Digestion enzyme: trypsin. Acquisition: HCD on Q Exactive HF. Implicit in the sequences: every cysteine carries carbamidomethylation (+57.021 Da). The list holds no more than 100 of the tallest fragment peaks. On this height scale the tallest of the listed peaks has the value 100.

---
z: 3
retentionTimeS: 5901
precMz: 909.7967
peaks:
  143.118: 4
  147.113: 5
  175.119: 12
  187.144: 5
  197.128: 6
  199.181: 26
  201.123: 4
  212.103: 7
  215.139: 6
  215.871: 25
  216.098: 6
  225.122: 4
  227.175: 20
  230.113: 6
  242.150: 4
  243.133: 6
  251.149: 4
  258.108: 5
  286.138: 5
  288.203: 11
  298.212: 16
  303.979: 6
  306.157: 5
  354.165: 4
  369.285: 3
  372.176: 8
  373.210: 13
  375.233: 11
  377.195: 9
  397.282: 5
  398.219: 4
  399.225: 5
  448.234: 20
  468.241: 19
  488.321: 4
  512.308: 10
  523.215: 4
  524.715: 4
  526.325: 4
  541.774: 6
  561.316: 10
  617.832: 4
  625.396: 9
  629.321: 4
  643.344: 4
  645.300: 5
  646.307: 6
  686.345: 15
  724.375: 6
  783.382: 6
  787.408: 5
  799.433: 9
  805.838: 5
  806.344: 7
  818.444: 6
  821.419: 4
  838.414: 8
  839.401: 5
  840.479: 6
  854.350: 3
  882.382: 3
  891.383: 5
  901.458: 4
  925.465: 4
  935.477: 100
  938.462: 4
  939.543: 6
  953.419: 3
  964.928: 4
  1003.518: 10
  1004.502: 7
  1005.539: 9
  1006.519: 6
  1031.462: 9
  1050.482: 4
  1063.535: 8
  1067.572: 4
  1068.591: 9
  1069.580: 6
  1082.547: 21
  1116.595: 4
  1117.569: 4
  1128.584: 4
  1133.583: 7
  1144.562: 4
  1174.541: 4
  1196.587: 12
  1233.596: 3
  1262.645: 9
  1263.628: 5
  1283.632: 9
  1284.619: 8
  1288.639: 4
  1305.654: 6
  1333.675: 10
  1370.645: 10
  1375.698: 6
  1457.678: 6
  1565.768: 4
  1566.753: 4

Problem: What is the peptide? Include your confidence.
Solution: LIAVDISQVETTSSSNFPNYIAAMR (prob. 99%)

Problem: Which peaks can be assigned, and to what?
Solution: 175.12 is y1, 199.18 is a2, 201.12 is IS internal, 212.10 is PN internal, 216.10 is SQ internal, 227.18 is b2, 286.14 is AVD internal, 298.21 is b3, 306.16 is y2, 369.29 is a4, 377.20 is y3, 397.28 is b4, 399.23 is IAVD internal, 448.23 is y4, 468.24 is y8++, 512.31 is b5, 541.77 is y9++, 561.32 is y5, 625.40 is b6, 724.38 is y6, 838.41 is y7, 840.48 is b8, 935.48 is y8, 939.54 is b9, 1068.59 is b10, 1082.55 is y9, 1196.59 is y10, 1283.63 is y11, 1370.65 is y12, 1457.68 is y13